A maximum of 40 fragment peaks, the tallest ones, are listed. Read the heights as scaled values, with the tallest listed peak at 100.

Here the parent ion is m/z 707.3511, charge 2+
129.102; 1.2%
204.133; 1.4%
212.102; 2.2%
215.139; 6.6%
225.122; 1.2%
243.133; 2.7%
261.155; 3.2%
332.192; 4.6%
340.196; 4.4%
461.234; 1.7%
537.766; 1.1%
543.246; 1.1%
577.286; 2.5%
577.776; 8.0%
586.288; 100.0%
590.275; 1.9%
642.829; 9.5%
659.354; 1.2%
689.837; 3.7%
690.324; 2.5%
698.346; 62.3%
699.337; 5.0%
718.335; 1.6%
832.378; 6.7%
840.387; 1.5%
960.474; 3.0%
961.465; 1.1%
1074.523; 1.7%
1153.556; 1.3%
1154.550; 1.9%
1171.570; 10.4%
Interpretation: ELPNKNQEEAGGK
How sure: very high
Molecular formula: C58H96N18O23
Precursor error: -1.4 ppm
Matched intensity: 93%
Order taken from the database: G12-K13
Marked peaks:
204.133	y2
261.155	y3
332.192	y4
461.234	y5
590.275	y6
718.335	y7
832.378	y8
960.474	y9
1074.523	y10
537.766	y10^2
1171.570	y11
586.288	y11^2
642.829	y12^2
243.133	b2
1153.556	b10
129.102	y1-H2O
1154.550	y11-NH3
577.776	y11-NH3^2
225.122	b2-H2O
215.139	a2
698.346	precursor-H2O^2
212.102	int(PN)
340.196	int(PNK)

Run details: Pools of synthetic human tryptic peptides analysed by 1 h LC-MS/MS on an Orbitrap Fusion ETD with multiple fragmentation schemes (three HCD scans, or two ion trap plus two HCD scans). Sample details: run type: standard. Precursors were fragmented using HCD. Material: synthetic peptides.